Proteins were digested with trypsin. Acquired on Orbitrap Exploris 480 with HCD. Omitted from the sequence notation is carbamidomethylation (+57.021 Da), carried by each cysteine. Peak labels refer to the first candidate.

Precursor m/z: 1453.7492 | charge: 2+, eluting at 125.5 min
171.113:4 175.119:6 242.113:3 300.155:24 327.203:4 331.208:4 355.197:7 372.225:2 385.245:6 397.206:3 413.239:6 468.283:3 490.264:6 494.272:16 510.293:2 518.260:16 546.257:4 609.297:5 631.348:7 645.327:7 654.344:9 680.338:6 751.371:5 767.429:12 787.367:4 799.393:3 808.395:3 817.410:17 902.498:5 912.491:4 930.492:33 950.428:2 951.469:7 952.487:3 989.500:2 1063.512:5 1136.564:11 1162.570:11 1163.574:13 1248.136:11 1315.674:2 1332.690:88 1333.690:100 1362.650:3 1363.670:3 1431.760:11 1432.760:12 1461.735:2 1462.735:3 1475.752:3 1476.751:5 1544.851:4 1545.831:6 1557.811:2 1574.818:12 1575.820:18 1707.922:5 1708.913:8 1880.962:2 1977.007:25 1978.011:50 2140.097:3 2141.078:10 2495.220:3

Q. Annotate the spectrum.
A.
y1 +R	175.119
y3 +GV	331.208
y4 +Y	494.272
y5 +D	609.297
y6 +A	680.338
y7 +A	751.371
y11	1136.564
y13 +PV	1332.690
y14 +V	1431.760
y15 +L	1544.851
y16 +Y	1707.922
y19 +PGD	1977.007
y20 +Y	2140.097
b2 +IG	171.113
b3 +E	300.155
b4 +I	413.239
b5 +P	510.293
b7 +SG	654.344
b8 +L	767.429
b9 +Y	930.492
b13	1362.650
b14 +L	1475.752
b15 +V	1574.818
y13-NH3	1315.674
b9-H2O	912.491
a4	385.245
a9	902.498
int. PSG	242.113
int. IPSG	355.197
int. GEIP	397.206
int. PSGLY	518.260
int. PGDYL	546.257
int. PGDYLV	645.327
y13 isotope	1333.690
y14 isotope	1432.760
b14 isotope	1476.751
b15 isotope	1575.820
y16 isotope	1708.913
y19 isotope	1978.011

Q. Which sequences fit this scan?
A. IGEIPSGLYPGDYLVPVGQSLAADYGVR 0.99